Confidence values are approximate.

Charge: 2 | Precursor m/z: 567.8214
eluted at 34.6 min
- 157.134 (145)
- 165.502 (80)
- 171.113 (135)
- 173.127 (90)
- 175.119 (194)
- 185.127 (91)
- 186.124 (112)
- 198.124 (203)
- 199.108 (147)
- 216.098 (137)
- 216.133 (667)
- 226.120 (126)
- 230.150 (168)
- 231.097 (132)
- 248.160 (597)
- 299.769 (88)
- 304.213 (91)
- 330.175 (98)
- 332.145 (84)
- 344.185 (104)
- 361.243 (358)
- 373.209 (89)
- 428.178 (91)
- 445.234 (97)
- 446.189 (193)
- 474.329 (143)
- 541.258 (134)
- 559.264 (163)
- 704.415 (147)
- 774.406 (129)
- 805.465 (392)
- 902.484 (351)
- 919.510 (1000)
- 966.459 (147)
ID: SKNTTEILTK
Confidence: 99%
Theoretical neutral mass: 1133.6292 Da
Error: -0.8 ppm
Share of listed intensity explained: 71%
Backbone bonds with an ion: 6 of 9
Measured neutral mass: 1133.628 Da
Stretches of unproven order: S1-K2, T5-E6, T9-K10
Assignments: y(2)+ 248.16, y(3)+ 361.24, y(4)+ 474.33, y(6)+ 704.42, y(7)+ 805.47, y(8)+ 919.51, b(2)+ 216.13, b(3)+ 330.18, b(7)+ 774.41, y(2)-H2O+ 230.15, y(8)-NH3+ 902.48, b(2)-H2O+ 198.12, b(2)-NH3+ 199.11, int(NT) 216.10, int(TE) 231.10, int(TTE) 332.15, int(NTTE) 446.19

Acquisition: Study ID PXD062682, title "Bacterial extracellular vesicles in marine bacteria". Seawater (~6 m) pre-filtered at 3 µm; cells collected on 0.22 µm filters; filtrate concentrated by tangential flow filtration (100 kDa), BEVs purified on an iodixanol gradient; proteins TCA-precipitated, reduced, alkylated, trypsin-digested; label-free LC-MS/MS on Q Exactive. The sample: organism: marine metagenome; setting: surface seawater, about 6 m depth, South Pacific Ocean. Proteolysis was carried out with trypsin. Spectra from Q Exactive HF, fragmentation method HCD.